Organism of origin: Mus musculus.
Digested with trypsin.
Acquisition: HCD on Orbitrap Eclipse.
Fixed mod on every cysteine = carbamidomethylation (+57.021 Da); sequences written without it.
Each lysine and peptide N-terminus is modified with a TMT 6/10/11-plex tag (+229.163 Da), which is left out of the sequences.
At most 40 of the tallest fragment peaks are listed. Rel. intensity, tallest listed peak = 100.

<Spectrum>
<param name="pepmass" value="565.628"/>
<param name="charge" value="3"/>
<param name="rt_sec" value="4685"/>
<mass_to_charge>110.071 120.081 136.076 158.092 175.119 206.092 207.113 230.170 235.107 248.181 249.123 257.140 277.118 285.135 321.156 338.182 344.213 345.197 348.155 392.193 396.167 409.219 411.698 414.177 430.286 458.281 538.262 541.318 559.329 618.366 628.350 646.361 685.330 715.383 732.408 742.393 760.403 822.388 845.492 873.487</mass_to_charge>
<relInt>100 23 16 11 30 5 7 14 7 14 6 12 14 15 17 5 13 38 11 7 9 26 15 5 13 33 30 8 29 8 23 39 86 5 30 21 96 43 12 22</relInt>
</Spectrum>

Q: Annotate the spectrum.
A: 175.119 y1 +R | 338.182 y2 +Y | 409.219 y3 +A | 538.262 y4 +E | 685.330 y5 +F | 822.388 y6 +H | 411.698 y6^2 | 345.197 b1 +D | 458.281 b2 +I | 559.329 b3 +T | 646.361 b4 +S | 760.403 b5 +N | 873.487 b6 +I | 158.092 y1-NH3 | 321.156 y2-NH3 | 392.193 y3-NH3 | 541.318 b3-H2O | 628.350 b4-H2O | 742.393 b5-H2O | 430.286 a2 | 618.366 a4 | 732.408 a5 | 845.492 a6 | 207.113 internal AY-CO | 235.107 internal AY | 249.123 internal FE-CO | 257.140 internal HF-CO | 277.118 internal FE | 285.135 internal HF | 348.155 internal FEA | 396.167 internal HFE-H2O | 414.177 internal HFE | 110.071 imm(H) | 120.081 imm(F) | 136.076 imm(Y) | 230.170 intact tag

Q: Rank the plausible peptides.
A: DITSNIHFEAYR (secure)

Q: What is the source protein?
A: Septin-9 (Septin9, Q80UG5), residues 548 to 559.

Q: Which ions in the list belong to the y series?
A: y1, y2, y3, y4, y5 and y6.